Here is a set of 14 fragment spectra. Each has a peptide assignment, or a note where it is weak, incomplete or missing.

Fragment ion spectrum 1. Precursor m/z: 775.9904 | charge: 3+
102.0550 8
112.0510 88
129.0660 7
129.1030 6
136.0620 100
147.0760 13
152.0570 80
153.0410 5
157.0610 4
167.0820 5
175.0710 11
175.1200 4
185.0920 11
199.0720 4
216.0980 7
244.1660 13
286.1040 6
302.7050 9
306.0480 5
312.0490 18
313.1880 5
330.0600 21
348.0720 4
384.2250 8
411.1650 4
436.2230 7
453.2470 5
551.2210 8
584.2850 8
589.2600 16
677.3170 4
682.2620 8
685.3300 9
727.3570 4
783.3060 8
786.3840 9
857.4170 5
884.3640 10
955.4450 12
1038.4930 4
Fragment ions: y2 = 244.1660; y3 = 411.1650; b2 = 175.0710; b5 = 589.2600; b9 = 955.4450; y1-H2O = 129.1030; y3-H3PO4 = 313.1880; y4-H3PO4 = 384.2250; y5-H3PO4 = 551.2210; y6-H3PO4 = 682.2620; y7-H3PO4 = 783.3060; y8-H3PO4 = 884.3640; b2-H2O = 157.0610; b3-H2O = 286.1040; b10-H2O = 1038.4930; a2 = 147.0760; Imm-E = 102.0550
Top hit: SSEERPPTATTNATTMS(+79.97)AS(+79.97)PK isolated at M+2 [probable, 95%]
Residues whose order the peaks leave open: E3-R5, P6-A9, T10-A18, P20-K21

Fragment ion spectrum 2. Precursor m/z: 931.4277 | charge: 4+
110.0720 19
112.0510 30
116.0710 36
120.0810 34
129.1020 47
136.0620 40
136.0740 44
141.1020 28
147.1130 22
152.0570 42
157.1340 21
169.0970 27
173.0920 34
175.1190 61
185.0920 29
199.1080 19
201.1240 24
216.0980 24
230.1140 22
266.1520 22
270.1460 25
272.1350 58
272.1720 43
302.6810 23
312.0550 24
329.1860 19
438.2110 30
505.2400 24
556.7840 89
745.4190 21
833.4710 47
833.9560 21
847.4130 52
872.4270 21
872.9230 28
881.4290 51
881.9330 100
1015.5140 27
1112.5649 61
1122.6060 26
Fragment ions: y1 = 147.1130; y8 = 847.4130; y10 = 1015.5140; y11 = 1112.5649; y11²⁺ = 556.7840; y1-H2O = 129.1020; a2 = 157.1340; internal-PPA = 266.1520; internal-PTA = 270.1460; Imm-F = 120.0810
Top hit: ALPTSS(+79.97)PTATTTTSSADFSSSLSTETPPAPESQTTGK isolated at M+1 [outside chance, 25%]; alternatively ALPTS(+79.97)SPTATTTTSSADFSSSLSTETPPAPESQTTGK isolated at M+1 [outside chance, 5%]
The peaks do not settle the modification site.

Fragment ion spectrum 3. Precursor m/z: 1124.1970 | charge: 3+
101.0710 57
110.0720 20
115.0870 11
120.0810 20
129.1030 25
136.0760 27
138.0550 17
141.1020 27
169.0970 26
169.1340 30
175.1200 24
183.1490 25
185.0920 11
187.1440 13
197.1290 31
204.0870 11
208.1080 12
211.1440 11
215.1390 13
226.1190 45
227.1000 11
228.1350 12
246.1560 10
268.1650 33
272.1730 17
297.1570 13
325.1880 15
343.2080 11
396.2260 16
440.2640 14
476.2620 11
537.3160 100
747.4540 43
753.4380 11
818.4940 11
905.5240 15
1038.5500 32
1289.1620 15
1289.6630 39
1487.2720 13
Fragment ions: y1 = 175.1200; y2 = 272.1730; y3 = 343.2080; y4 = 440.2640; y5 = 537.3160; y7 = 747.4540; y8 = 818.4940; y9 = 905.5240; b2 = 226.1190; b3 = 325.1880; b2-H2O = 208.1080; a1 = 101.0710; internal-AP-CO = 141.1020; internal-AP = 169.0970; internal-PV-CO = 169.1340; internal-PL-CO = 183.1490; internal-TI-CO = 187.1440; internal-PV = 197.1290; internal-PL = 211.1440; internal-TI = 215.1390
Top hit: QPVDKKPETGTIDLTGT(+79.97)DDEEDSAPLPPAPR isolated at M+1 [outside chance, 25%]; alternatively QPVDKKPETGTIDLT(+79.97)GTDDEEDSAPLPPAPR isolated at M+1 [outside chance, 25%]; alternatively QPVDKKPET(+79.97)GTIDLTGTDDEEDSAPLPPAPR isolated at M+1 [outside chance, 20%]; alternatively QPVDKKPETGT(+79.97)IDLTGTDDEEDSAPLPPAPR isolated at M+1 [outside chance, 20%]
The peaks do not settle the modification site.

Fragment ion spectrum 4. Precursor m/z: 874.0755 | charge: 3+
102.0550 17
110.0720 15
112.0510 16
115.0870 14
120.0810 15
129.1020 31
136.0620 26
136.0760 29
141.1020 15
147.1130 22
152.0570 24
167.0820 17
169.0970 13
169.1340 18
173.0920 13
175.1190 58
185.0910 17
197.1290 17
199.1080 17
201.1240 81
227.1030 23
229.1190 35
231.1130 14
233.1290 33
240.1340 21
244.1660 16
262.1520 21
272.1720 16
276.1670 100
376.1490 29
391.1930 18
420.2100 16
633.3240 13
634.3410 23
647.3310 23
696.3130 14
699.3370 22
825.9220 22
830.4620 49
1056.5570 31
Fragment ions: y1 = 147.1130; y4 = 420.2100; y6 = 634.3410; y8 = 830.4620; y10 = 1056.5570; b2 = 229.1190; b6 = 699.3370; y1-H2O = 129.1020; a2 = 201.1240; Imm-E = 102.0550
Top hit: DLADQRPATS(+79.97)PSGTSPEPVTIDASK [uncertain, 55%]; alternatively DLADQRPATSPSGTS(+79.97)PEPVTIDASK [outside chance, 20%]; alternatively DLADQRPAT(+79.97)SPSGTSPEPVTIDASK [outside chance, 10%]
The peaks do not settle the modification site.

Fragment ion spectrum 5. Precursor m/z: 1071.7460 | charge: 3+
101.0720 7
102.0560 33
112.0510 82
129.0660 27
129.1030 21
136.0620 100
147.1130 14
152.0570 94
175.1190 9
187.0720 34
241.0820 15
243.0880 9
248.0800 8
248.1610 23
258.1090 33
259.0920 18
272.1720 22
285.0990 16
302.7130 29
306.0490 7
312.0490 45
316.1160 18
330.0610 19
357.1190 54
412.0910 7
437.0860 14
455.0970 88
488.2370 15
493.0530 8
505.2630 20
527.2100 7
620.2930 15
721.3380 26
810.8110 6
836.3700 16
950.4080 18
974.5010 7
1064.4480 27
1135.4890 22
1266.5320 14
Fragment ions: y1 = 147.1130; y2 = 248.1610; y4 = 505.2630; y5 = 620.2930; y6 = 721.3380; y7 = 836.3700; y8 = 950.4080; y9 = 1064.4480; y10 = 1135.4890; y11 = 1266.5320; b2 = 129.0660; b3 = 258.1090; y1-H2O = 129.1030; y4-NH3 = 488.2370; b6-H2O = 527.2100; b15-H3PO4²⁺ = 810.8110; a2 = 101.0720; internal-GEE = 316.1160; Imm-E = 102.0560
Top hit: AGEEGTDT(+79.97)PRAT(+79.97)QEDVEMANNDTDQETK isolated at M+1 [uncertain, 40%]; alternatively AGEEGT(+79.97)DT(+79.97)PRATQEDVEMANNDTDQETK isolated at M+1 [outside chance, 35%]; alternatively AGEEGT(+79.97)DTPRAT(+79.97)QEDVEMANNDTDQETK isolated at M+1 [outside chance, 10%]
The peaks do not settle the modification site.

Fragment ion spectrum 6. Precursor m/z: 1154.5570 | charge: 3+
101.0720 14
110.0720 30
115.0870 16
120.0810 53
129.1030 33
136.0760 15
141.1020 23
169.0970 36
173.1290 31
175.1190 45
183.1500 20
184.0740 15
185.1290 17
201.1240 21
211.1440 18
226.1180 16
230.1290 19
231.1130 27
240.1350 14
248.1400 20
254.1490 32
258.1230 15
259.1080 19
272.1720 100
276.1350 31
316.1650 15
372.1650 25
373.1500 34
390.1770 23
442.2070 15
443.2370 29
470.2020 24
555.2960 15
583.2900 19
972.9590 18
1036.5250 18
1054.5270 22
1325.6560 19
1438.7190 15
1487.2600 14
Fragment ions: y1 = 175.1190; y2 = 272.1720; b2 = 276.1350; b3 = 390.1770; y11-H3PO4 = 1036.5250; y15-H3PO4 = 1438.7190; b2-H2O = 258.1230; b2-NH3 = 259.1080; b3-H2O = 372.1650; b3-NH3 = 373.1500; b4-NH3 = 470.2020; b5-NH3 = 583.2900; a1 = 101.0720; a2 = 248.1400; internal-AP-CO = 141.1020; internal-AP = 169.0970; internal-PL-CO = 183.1500; internal-PL = 211.1440; internal-PGA = 226.1180; internal-APA = 240.1350; internal-PFA = 316.1650; Imm-H = 110.0720; Imm-F = 120.0810
Top hit: QFNPLIHEFRPGATPFAPAFSPAGPSQASS(+79.97)PR isolated at M+2 [outside chance, 30%]; alternatively QFNPLIHEFRPGATPFAPAFS(+79.97)PAGPSQASSPR isolated at M+2 [outside chance, 20%]
The peaks do not settle the modification site.

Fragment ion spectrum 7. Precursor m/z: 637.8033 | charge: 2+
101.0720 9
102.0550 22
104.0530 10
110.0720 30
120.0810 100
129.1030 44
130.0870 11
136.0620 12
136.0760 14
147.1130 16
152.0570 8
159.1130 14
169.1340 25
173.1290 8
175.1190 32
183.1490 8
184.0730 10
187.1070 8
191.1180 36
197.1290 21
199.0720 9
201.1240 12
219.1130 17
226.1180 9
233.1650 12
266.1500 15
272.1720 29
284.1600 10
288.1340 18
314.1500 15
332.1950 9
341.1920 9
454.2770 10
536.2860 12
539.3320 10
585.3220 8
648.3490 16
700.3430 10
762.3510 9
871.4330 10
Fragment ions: y1 = 175.1190; y5 = 648.3490; b2-H2O = 197.1290; b3-H3PO4 = 284.1600; Imm-F = 120.0810
Top hit: LTS(+79.97)PFSWLSR isolated at M+1 [outside chance, 35%]; alternatively LT(+79.97)SPFSWLSR isolated at M+1 [outside chance, 35%]; alternatively IST(+79.97)ADAFISAAK [outside chance, 5%]

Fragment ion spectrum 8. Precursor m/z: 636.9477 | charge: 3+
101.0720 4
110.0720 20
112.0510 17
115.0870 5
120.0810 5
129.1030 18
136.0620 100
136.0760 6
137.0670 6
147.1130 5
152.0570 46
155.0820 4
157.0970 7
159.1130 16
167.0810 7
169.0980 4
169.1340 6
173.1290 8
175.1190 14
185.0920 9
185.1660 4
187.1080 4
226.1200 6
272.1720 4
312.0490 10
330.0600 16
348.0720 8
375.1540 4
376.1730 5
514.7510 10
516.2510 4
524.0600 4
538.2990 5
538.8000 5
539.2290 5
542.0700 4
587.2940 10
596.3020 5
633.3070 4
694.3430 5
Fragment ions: nothing assigned
Top hit: no reliable match

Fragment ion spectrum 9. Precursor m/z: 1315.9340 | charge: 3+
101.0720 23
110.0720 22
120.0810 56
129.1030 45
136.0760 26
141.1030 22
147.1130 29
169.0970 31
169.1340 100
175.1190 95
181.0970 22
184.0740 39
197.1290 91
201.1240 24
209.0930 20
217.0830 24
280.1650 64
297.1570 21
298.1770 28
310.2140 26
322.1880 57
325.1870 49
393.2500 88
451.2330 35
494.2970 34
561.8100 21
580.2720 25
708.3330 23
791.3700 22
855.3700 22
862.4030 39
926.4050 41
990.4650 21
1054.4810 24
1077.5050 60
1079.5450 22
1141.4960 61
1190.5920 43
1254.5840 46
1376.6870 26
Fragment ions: y1 = 175.1190; y2 = 322.1880; y3 = 451.2330; y4 = 580.2720; y5 = 708.3330; y6 = 855.3700; y7 = 926.4050; y9 = 1141.4960; y10 = 1254.5840; y6-CH4SO = 791.3700; y7-CH4SO = 862.4030; y8-CH4SO = 990.4650; y9-CH4SO = 1077.5050; y12-CH4SO = 1376.6870; y19-NH3²⁺ = 1079.5450; internal-VTP-H2O = 280.1650; internal-VTP = 298.1770; internal-PVL = 310.2140; internal-PVQ = 325.1870; Imm-Q = 101.0720; Imm-F = 120.0810
Top hit: SATDTS(+79.97)NFDSEFTSVTPVLTPVQSVLSQAM(+15.99)QEEFR isolated at M+1 [outside chance, 20%]; alternatively S(+79.97)ATDTSNFDSEFTSVTPVLTPVQSVLSQAM(+15.99)QEEFR isolated at M+1 [outside chance, 15%]; alternatively SATDT(+79.97)SNFDSEFTSVTPVLTPVQSVLSQAM(+15.99)QEEFR isolated at M+1 [outside chance, 10%]; alternatively SAT(+79.97)DTSNFDSEFTSVTPVLTPVQSVLSQAM(+15.99)QEEFR isolated at M+1 [outside chance, 10%]
The peaks do not settle the modification site.

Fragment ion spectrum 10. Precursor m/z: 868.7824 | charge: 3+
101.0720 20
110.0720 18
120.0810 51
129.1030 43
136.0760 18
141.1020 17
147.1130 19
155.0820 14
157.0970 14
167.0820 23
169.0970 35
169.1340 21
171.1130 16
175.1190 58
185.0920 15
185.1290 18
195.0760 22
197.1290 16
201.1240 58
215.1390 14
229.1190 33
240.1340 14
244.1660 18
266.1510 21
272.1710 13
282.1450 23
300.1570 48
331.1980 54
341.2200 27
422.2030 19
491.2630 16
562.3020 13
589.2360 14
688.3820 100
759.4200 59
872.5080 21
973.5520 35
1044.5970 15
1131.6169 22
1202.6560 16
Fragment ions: y1 = 175.1190; y6 = 688.3820; y7 = 759.4200; y8 = 872.5080; y9 = 973.5520; y10 = 1044.5970; y11 = 1131.6169; y12 = 1202.6560; b2 = 229.1190; b3 = 300.1570; b3-H2O = 282.1450; a2 = 201.1240; internal-AP-CO = 141.1020; internal-AP = 169.0970; internal-PV-CO = 169.1340; internal-VA = 171.1130; internal-AL = 185.1290; internal-PV = 197.1290; internal-TL = 215.1390; internal-APA = 240.1340; internal-PS(+79.97)PVQ = 589.2360; Imm-Q = 101.0720
Top hit: EVALAGLSAPS(+79.97)PVQASATLAPAMTLR isolated at M+2 [favoured, 65%]; alternatively EVALAGLS(+79.97)APSPVQASATLAPAMTLR isolated at M+2 [outside chance, 25%]
The peaks do not settle the modification site.

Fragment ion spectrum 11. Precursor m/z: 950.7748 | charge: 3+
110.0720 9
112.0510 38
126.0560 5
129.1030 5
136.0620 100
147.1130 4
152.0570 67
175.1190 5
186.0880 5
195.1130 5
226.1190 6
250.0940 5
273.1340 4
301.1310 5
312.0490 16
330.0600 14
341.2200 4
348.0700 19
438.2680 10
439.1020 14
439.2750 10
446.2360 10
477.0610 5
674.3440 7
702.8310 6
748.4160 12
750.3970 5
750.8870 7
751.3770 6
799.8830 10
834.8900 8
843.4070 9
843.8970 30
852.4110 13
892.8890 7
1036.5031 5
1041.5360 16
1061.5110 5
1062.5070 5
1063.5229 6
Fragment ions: nothing assigned
Top hit: unassigned

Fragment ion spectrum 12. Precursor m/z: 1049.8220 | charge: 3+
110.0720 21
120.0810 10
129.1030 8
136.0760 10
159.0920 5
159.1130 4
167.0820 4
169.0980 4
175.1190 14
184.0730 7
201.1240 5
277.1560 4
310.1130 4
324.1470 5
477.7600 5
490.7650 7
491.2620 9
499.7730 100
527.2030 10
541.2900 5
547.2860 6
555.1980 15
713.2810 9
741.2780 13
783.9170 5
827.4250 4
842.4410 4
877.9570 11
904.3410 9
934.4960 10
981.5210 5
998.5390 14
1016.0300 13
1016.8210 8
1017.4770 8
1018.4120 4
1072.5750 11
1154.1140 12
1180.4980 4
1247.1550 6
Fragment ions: y1 = 175.1190; y5 = 547.2860; y9 = 998.5390; y9²⁺ = 499.7730; b5 = 555.1980; b6 = 741.2780; b7 = 904.3410; b9 = 1180.4980; y9-NH3 = 981.5210; y9-H2O²⁺ = 490.7650; y9-NH3²⁺ = 491.2620; y10-H3PO4²⁺ = 541.2900; y15-H3PO4²⁺ = 783.9170; y16-H3PO4²⁺ = 827.4250; y17-H3PO4²⁺ = 877.9570; y18-H3PO4²⁺ = 934.4960; y19-H3PO4²⁺ = 1016.0300; y20-H3PO4²⁺ = 1072.5750; y21-H3PO4²⁺ = 1154.1140; a5 = 527.2030; a6 = 713.2810; internal-SL = 201.1240; internal-YL = 277.1560; internal-GDH = 310.1130; internal-HW = 324.1470; Imm-H = 110.0720; Imm-Y = 136.0760; Imm-W = 159.0920
Top hit: MNGDHWYLYITSPTSSLT(+79.97)PPRTPTSSR isolated at M+2 [favoured, 80%]

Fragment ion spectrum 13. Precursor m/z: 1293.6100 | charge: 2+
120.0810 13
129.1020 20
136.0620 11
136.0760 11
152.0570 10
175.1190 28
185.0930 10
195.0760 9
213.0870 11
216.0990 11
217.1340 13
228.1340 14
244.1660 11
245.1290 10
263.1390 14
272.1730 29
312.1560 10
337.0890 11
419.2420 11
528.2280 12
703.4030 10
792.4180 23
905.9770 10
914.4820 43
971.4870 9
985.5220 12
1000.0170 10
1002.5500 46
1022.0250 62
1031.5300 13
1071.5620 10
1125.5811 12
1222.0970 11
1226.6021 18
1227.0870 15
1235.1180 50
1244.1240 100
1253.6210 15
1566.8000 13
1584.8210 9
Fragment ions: y1 = 175.1190; y2 = 272.1730; y3 = 419.2420; y6 = 703.4030; y9 = 1002.5500; y9-NH3 = 985.5220; y16-H3PO4²⁺ = 792.4180; y18-H3PO4²⁺ = 914.4820; y20-H3PO4²⁺ = 1022.0250; b2-H2O = 213.0870; b3-H2O = 312.1560; b5-H2O = 528.2280; precursor-H3PO4²⁺ = 1244.1240; internal-PS = 185.0930; internal-TN = 216.0990; internal-PF-CO = 217.1340; internal-PF = 245.1290; Imm-F = 120.0810
Top hit: ETVDTNPFPSSAVAS(+79.97)PTTAGRFPR isolated at M+1 [probable, 85%]
Residues whose order the peaks leave open: E1-S15, P16-T18, A19-R21

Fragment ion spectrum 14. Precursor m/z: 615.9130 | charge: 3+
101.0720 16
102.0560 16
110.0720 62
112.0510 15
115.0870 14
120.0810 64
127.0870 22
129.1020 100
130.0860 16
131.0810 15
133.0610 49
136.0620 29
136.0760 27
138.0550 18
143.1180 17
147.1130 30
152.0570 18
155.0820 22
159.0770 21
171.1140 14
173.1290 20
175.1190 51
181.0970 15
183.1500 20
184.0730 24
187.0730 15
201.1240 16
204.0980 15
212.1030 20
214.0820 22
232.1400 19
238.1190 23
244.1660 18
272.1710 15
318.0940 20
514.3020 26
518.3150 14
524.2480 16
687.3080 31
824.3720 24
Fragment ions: y1 = 175.1190; y2 = 232.1400; y3²⁺ = 181.0970; y4 = 524.2480; y5 = 687.3080; y6 = 824.3720; b3-H2O = 214.0820; a3 = 204.0980; Imm-E = 102.0560; Imm-H = 110.0720; Imm-Y = 136.0760
Top hit: SGSAAS(+79.97)VDEHHYYEGR isolated at M+1 [outside chance, 35%]; alternatively SGS(+79.97)AASVDEHHYYEGR isolated at M+1 [outside chance, 35%]; alternatively S(+79.97)GSAASVDEHHYYEGR isolated at M+1 [outside chance, 20%]
The peaks do not settle the modification site.

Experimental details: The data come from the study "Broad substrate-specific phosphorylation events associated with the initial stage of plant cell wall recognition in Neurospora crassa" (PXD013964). Species sampled: Neurospora crassa. Digestion protease: trypsin. Data acquired on Q Exactive.